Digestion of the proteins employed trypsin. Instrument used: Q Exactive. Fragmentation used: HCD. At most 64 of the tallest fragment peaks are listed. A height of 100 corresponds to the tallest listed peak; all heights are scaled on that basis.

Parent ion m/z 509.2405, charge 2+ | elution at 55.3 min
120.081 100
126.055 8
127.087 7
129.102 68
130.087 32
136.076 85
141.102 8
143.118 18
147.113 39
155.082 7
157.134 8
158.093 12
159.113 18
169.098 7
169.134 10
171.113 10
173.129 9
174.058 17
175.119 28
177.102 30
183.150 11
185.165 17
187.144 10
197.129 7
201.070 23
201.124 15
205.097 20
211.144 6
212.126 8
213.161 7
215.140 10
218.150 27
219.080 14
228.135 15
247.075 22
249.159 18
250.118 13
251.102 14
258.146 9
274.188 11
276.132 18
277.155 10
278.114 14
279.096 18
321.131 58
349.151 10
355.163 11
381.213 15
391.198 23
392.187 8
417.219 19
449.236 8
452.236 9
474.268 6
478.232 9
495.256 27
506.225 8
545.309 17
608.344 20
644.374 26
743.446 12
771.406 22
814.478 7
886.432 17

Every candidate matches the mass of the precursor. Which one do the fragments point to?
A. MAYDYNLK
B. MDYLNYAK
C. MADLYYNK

B
Series b and y, matched ions: 2 for A, 8 for B and 2 for C.

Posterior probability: 0.99
Peak identities:
y1 +K 147.113
y2 +A 218.150
y3 +Y 381.213
y4 +N 495.256
y5 +L 608.344
y6 +Y 771.406
y7 +D 886.432
b2 +MD 247.075
y1-H2O 129.102
y1-NH3 130.087
y2-NH3 201.124
y4-NH3 478.232
a2 219.080
internal NYA 349.151
internal YLN 391.198
internal DYLN 506.225
immonium Y 136.076